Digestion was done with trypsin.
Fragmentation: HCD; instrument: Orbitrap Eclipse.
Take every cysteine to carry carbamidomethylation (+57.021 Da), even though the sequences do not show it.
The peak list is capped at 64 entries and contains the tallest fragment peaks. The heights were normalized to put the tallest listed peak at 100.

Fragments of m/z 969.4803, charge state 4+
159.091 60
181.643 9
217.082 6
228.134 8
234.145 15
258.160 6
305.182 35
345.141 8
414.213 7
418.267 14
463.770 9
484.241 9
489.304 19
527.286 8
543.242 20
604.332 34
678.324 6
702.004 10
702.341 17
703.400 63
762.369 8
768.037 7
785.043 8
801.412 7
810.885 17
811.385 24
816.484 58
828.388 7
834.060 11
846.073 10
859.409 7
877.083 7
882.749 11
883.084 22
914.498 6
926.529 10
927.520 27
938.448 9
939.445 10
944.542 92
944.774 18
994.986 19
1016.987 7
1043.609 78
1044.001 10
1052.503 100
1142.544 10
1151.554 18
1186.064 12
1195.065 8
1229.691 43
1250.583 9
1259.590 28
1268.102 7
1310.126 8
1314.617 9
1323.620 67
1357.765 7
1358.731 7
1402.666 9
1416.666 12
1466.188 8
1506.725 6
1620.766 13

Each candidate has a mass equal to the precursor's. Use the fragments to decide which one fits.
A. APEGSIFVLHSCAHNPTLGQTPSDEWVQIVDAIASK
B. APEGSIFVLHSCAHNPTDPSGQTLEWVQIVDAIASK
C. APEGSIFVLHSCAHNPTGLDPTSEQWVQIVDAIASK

C, i.e. APEGSIFVLHSCAHNPTGLDPTSEQWVQIVDAIASK. The b and y ions that match come to 24 for A, 23 for B and 30 for C.

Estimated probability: 99%
Peak labels: 159.091 -> immonium W, 217.082 -> SE internal, 228.134 -> VQ internal, 234.145 -> y2, 305.182 -> y3, 345.141 -> SEQ internal, 414.213 -> QWV internal, 418.267 -> y4, 463.770 -> y9-H2O++, 484.241 -> PEGSI internal, 489.304 -> y5, 543.242 -> PTSEQ internal, 604.332 -> y6, 702.004 -> b20+++, 702.341 -> b7, 703.400 -> y7, 768.037 -> b22+++, 801.412 -> b8, 810.885 -> b15++, 811.385 -> b15++ isotope, 816.484 -> y8, 859.409 -> b16++, 882.749 -> b25+++, 883.084 -> b25+++ isotope, 914.498 -> b9, 926.529 -> y9-H2O, 927.520 -> y9-NH3, 938.448 -> b18++, 944.542 -> y9, 944.774 -> b26+++, 994.986 -> b19++, 1043.609 -> y10, 1052.503 -> b20++, 1142.544 -> b22-H2O++, 1151.554 -> b22++, 1186.064 -> b23-H2O++, 1195.065 -> b23++, 1229.691 -> y11, 1250.583 -> b24-H2O++, 1259.590 -> b24++, 1314.617 -> b25-H2O++, 1323.620 -> b25++, 1416.666 -> b26++, 1466.188 -> b27++, 1506.725 -> b14, 1620.766 -> b15